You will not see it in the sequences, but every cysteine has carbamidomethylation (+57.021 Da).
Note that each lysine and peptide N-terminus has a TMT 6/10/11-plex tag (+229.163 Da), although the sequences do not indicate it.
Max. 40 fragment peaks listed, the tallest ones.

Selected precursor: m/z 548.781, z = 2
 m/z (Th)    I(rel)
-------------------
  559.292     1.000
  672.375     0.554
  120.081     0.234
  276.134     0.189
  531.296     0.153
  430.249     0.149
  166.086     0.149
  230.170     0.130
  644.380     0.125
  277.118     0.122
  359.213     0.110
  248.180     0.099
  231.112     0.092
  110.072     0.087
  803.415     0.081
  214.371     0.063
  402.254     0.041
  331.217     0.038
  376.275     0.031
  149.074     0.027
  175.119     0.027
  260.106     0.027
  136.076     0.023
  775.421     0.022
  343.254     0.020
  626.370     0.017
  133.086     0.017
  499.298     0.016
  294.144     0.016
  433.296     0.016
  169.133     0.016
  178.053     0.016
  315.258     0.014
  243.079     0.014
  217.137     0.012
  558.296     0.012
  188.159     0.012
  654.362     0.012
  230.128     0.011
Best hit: EAELMQF - confident, 99%
Mods: only the fixed ones
Formula: C46[13C]4H78N9[15N]O15S
Cleavages seen: 6 of 6
Observed mass: 1095.547 Da
Interpreted peaks: 120.081 (imm(F)), 166.086 (y1), 230.170 (tag ion), 260.106 (int. MQ), 276.134 (y2-H2O), 277.118 (y2-NH3), 294.144 (y2), 331.217 (a1), 359.213 (b1), 402.254 (a2), 430.249 (b2), 531.296 (a3), 559.292 (b3), 644.380 (a4), 654.362 (b4-H2O), 672.375 (b4), 775.421 (a5), 803.415 (b5)

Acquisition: For digestion, trypsin was used.